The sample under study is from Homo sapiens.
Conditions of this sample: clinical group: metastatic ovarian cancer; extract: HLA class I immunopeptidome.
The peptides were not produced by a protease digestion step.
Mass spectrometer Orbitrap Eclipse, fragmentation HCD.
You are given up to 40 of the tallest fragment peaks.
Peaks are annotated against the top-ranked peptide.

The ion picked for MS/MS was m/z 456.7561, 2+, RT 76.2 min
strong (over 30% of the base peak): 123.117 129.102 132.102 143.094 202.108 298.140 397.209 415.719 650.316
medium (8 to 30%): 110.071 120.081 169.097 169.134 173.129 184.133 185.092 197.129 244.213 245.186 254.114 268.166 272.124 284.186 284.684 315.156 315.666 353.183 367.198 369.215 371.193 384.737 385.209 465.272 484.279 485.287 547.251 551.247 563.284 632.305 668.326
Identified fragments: 132.102 = y1, 245.186 = y2, 197.129 = b2, 268.166 = b3, 397.209 = b4, 668.326 = b7, 563.284 = b6-H2O, 650.316 = b7-H2O, 169.134 = a2, 369.215 = a4, 254.114 = int PSS-H2O, 272.124 = int PSS, 298.140 = int PAE, 385.209 = int PSSL
Peptide: VPAEPSSLL
How sure: 0.90
Lower-ranked matches: SPSLVPAEI (0.10)
Different peptides fit this precursor.
Calculated monoisotopic mass: 911.4964 Da
Precursor error: +1.4 ppm
Share of listed intensity explained: 45%
Backbone bonds with an ion: 5 of 8
From protein: DISP complex protein LRCH3 (LRCH3, Q96II8)
Residues whose order the peaks leave open: V1-P2, P5-S7